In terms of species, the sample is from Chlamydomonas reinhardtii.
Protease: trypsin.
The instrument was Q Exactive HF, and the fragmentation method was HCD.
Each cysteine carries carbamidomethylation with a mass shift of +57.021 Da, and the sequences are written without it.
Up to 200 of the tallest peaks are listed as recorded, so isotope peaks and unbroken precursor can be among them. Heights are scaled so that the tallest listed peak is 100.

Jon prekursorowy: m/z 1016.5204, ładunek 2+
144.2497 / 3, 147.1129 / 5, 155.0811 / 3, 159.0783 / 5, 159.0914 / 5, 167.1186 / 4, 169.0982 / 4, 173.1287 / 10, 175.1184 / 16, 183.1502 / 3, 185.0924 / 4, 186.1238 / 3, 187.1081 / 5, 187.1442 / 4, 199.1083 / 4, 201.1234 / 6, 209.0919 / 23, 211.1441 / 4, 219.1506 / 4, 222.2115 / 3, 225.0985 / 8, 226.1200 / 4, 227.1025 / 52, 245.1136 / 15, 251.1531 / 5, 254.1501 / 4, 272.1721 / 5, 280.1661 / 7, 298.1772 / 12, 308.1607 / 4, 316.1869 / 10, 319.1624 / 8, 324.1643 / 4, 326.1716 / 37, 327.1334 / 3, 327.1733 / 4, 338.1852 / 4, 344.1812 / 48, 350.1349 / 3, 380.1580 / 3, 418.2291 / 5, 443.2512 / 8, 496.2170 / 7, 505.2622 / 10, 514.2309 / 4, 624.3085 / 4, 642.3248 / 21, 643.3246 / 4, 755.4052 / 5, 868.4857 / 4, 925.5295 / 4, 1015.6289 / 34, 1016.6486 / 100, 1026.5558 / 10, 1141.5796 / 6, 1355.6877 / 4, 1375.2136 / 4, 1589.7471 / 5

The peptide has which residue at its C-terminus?
K = lysine.

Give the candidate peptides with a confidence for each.
- (ac)-TTVVSFDVDGTLIHSVGDK (confidence 0.99)

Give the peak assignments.
  147.1129 y1
  319.1624 y3
  418.2291 y4
  505.2622 y5
  642.3248 y6
  755.4052 y7
  868.4857 y8
  1026.5558 y10
  1141.5796 y11
  1355.6877 y13
  245.1136 b2
  344.1812 b3
  443.2512 b4
  624.3085 y6-H2O
  227.1025 b2-H2O
  326.1716 b3-H2O
  316.1869 a3
  159.0783 int(GT)
  169.0982 int(VS-H2O)
  173.1287 int(TV-CO)
  187.1081 int(VS)
  201.1234 int(TV)
  225.0985 int(HS)
  324.1643 int(HSV)
  338.1852 int(IHS)
  350.1349 int(SFD)
  327.1733 b3-H2O M+1
  643.3246 y6 M+1

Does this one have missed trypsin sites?
None were missed.

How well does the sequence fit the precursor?
The mass error is +5.0 ppm, as the calculated m/z is 1016.5153.

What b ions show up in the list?
b2, b3 and b4.

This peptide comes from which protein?
Halo-acid dehalogenase-like hydrolase (HDH1, Q4KX33), residues 41 to 59; the same sequence is also encoded elsewhere (other genes: 1).